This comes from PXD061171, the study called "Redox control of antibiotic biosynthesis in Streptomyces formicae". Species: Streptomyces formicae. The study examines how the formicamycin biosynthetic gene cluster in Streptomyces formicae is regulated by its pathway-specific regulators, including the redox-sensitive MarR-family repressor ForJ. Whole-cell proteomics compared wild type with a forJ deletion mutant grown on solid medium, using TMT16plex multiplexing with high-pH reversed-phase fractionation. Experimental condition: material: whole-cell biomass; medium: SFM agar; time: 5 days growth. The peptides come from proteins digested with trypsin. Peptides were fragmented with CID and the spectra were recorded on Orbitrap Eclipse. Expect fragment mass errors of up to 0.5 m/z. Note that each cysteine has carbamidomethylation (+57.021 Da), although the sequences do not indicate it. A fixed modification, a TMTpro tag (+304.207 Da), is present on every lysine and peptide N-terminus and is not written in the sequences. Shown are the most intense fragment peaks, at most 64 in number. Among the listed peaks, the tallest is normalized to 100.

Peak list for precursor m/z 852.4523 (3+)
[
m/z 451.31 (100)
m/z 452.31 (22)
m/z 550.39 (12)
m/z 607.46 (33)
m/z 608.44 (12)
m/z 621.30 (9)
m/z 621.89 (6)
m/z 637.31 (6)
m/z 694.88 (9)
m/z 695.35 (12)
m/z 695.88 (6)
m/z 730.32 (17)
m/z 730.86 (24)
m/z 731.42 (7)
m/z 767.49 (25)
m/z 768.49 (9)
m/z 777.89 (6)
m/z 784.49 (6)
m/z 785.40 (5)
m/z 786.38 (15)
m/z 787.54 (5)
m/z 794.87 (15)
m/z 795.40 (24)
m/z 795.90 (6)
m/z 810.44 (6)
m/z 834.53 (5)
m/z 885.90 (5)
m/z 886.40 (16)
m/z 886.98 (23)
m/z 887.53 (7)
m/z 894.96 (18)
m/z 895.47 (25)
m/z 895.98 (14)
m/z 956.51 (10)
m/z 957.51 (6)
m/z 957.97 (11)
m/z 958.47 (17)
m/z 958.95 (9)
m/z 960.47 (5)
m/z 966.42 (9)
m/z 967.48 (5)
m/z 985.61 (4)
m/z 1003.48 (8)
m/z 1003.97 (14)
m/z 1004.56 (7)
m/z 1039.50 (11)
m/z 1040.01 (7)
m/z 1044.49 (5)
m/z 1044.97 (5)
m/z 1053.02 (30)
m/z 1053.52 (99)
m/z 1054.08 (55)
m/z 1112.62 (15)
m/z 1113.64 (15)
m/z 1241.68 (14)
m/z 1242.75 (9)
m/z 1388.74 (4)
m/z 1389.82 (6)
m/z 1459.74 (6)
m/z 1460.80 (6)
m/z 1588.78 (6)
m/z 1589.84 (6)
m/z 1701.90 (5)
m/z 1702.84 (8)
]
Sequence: FNGYGLGVEFAELSCGVK - near certain
Mods: only the fixed ones; Explained intensity: 55%; Cleavages seen: 12 of 17; From protein: D-alanyl-D-alanine carboxypeptidase (KY5_6636, A0A291QJL3); Protein positions: 327-344
Fragment annotation: {"y1+": 451.31, "y2+": 550.39, "y3+": 607.46, "y4+": 767.49, "b4+": 786.38, "b6+": 956.51, "b8+": 1112.62, "b9+": 1241.68, "b9++": 621.30, "b10+": 1388.74, "b10++": 695.35, "b11+": 1459.74, "b11++": 730.86, "b12+": 1588.78, "b12++": 794.87, "b13+": 1701.90, "b14++": 894.96, "b16++": 1003.97, "b17++": 1053.52, "a7+": 985.61, "y15-NH3++ or y15-H2O++": 958.47, "y3+ M+1": 608.44, "y4+ M+1": 768.49, "b4+ M+1": 787.54, "b6+ M+1": 957.51, "b9+ M+1": 1242.75, "b11+ M+1": 1460.80, "b12+ M+1": 1589.84}